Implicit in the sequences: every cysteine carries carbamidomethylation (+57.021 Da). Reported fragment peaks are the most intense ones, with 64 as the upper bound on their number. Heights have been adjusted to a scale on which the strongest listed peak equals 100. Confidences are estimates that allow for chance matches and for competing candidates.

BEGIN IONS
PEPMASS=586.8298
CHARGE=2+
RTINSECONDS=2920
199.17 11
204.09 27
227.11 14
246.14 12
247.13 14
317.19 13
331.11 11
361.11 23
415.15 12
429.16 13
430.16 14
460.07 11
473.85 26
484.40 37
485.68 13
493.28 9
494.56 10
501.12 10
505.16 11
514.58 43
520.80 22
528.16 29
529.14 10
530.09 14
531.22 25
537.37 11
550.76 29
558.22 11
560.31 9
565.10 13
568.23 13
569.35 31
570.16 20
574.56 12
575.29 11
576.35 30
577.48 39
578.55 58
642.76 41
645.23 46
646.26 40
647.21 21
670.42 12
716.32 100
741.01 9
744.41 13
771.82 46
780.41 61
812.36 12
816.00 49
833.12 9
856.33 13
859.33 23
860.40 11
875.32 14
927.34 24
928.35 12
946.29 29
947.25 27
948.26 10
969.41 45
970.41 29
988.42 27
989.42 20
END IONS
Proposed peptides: {"IAEDVSQLIGK": "99%"}
Modifications: none
Formula: C51H89N13O18
Calculated monoisotopic mass: 1171.6449 Da
Mass error: +0.2 ppm
Explained intensity: 28%
Bonds covered: 8 of 10
Neutral mass: 1171.645 Da
Fragment matches: 204.09 is y2, 317.19 is y3, 429.16 is b4, 430.16 is y4, 528.16 is b5, 529.14 is b5 isotope, 558.22 is y5, 577.48 is precursor-H2O^2, 578.55 is precursor-NH3^2, 645.23 is y6, 744.41 is y7, 856.33 is b8, 859.33 is y8, 860.40 is y8 isotope, 969.41 is b9, 988.42 is y9, 989.42 is y9 isotope

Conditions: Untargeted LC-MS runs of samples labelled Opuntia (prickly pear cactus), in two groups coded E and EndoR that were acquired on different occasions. The proteins had been digested by trypsin. Ion dissociation was performed by CID. Fragments were measured at unit resolution, so match them within 0.5 m/z.